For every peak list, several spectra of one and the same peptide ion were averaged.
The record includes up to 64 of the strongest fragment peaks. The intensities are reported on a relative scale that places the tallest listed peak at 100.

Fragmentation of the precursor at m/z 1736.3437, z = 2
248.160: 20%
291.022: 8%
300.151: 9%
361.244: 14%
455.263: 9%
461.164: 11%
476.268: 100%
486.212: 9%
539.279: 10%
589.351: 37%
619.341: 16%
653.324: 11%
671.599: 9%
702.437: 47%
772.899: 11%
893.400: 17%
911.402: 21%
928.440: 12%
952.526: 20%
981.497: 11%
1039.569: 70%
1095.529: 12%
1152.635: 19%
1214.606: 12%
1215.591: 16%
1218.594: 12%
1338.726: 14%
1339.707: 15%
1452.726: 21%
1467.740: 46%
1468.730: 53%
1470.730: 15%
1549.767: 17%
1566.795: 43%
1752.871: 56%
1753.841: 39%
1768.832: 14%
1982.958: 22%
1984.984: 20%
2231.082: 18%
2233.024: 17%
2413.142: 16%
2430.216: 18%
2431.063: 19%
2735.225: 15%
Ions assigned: 248.160 (y2 +TK), 361.244 (y3 +I), 476.268 (y4 +D), 589.351 (y5 +I), 702.437 (y6 +L), 952.526 (y8 +SY), 1039.569 (y9 +S), 1152.635 (y10 +L), 1338.726 (y12 +GE), 1452.726 (y13 +N), 1566.795 (y14 +N), 1752.871 (y15 +W), 1982.958 (y17 +TE), 2231.082 (y19 +TF), 2430.216 (y21 +AQ), 1215.591 (y21++), 455.263 (b5), 1549.767 (y14-NH3), 2413.142 (y21-NH3), 539.279 (b6-NH3), 653.324 (b7-H2O), 911.402 (b9-H2O), 1095.529 (b11-H2O), 300.151 (int GEL), 1339.707 (y12 13C)
Peptide candidates: {"GGLNLTN(deam)EELAQTFTEWNNGELSSYLIDITK": "70%", "GGLN(deam)LTNEELAQTFTEWNNGELSSYLIDITK": "30%"}
The peaks do not settle the modification site.

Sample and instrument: Source organism: Escherichia coli. These are HCD spectra.